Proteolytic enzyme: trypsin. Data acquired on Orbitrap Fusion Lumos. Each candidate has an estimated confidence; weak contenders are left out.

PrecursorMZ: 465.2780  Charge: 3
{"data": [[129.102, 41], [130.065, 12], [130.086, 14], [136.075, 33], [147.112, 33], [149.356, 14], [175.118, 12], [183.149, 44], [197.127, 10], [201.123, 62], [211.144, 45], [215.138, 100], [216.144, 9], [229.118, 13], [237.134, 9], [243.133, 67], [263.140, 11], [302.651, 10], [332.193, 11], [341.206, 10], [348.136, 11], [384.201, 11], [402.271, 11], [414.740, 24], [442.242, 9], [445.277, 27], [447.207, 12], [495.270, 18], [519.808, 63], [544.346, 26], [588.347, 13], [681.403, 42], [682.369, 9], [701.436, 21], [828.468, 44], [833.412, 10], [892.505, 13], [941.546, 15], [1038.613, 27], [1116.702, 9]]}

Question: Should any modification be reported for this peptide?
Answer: None to report.

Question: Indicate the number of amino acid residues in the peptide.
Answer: Number of residues: 12.

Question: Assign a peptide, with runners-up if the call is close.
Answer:
1. IEIPLFHVLNAK (confidence 99%)

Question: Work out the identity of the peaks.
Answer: 129.102 (y1-H2O); 130.086 (y1-NH3); 147.112 (y1); 183.149 (internal IP-CO); 201.123 (y2-NH3); 211.144 (internal IP); 215.138 (a2); 216.144 (a2 M+1); 237.134 (internal HV); 243.133 (b2); 332.193 (y3); 341.206 (y6++); 384.201 (internal FHV); 414.740 (y7++); 445.277 (y4); 495.270 (internal PLFH); 519.808 (y9++); 544.346 (y5); 681.403 (y6); 828.468 (y7); 941.546 (y8); 1038.613 (y9)

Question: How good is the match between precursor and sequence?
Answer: The computed m/z is 465.2783; the error is therefore -0.5 ppm.

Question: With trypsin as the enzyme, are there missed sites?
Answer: Zero missed sites.

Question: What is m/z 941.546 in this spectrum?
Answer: The peak at m/z 941.546 comes from y8, that is, the last 8 residues (LFHVLNAK), charge 1+.